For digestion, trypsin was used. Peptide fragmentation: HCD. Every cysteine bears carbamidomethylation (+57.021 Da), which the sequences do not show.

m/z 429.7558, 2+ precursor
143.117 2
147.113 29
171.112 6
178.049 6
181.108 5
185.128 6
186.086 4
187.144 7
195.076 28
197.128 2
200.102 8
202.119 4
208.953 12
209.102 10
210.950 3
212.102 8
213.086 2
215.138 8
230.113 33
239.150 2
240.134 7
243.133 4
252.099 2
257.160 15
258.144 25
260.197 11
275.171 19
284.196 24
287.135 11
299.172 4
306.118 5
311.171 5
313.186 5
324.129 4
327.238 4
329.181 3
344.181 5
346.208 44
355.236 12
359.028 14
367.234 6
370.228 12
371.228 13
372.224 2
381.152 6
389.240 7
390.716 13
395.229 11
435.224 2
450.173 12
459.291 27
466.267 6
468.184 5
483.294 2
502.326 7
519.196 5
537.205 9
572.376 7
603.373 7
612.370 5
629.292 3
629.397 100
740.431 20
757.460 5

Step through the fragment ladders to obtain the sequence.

Precursor m/z 429.7558, charge 2+, neutral mass 857.497 Da.

y-ion series, C-terminus onward, starting at 19.018 (water plus a proton):
y1 147.113: +128.095 = K
y2 275.171: +128.058 = Q
y3 346.208: +71.037 = A
y4 459.291: +113.083 = L/I
y5 572.376: +113.085 = L/I
y6 629.397: +57.021 = G
y7 757.460: +128.063 = Q
Step from the last y ion to MH+: 101.04 = T

b ions: N-terminus first, starting mass one proton (1.007):
b2 230.113: +229.106 = a gap, perhaps Q + T
b3 287.135: +57.022 = G

The matched sequence, TQGLLAQK, has a theoretical mass of 857.497 Da. Caveat: nothing in these steps tells L from I.

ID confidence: 99%
Peak annotations:
* 143.117 = internal GL-CO
* 147.113 = y1+
* 171.112 = internal GL
* 185.128 = internal LA
* 186.086 = internal QG
* 200.102 = internal AQ
* 202.119 = a2+
* 212.102 = b2-H2O+
* 213.086 = b2-NH3+
* 230.113 = b2+
* 257.160 = y2-H2O+
* 258.144 = y2-NH3+
* 275.171 = y2+
* 284.196 = internal GLL
* 287.135 = b3+
* 299.172 = internal QGL
* 313.186 = internal LAQ
* 329.181 = y3-NH3+
* 346.208 = y3+
* 355.236 = internal GLLA
* 459.291 = y4+
* 572.376 = y5+
* 612.370 = y6-NH3+
* 629.397 = y6+
* 740.431 = y7-NH3+
* 757.460 = y7+
Probably co-isolated: HADGSSETIELK/3 at m/z 429.55, with b2+ 209.102, y2+ 260.197, b3+ 324.129, b4+ 381.152, y3+ 389.240, b5+ 468.184, y4+ 502.326, y5+ 603.373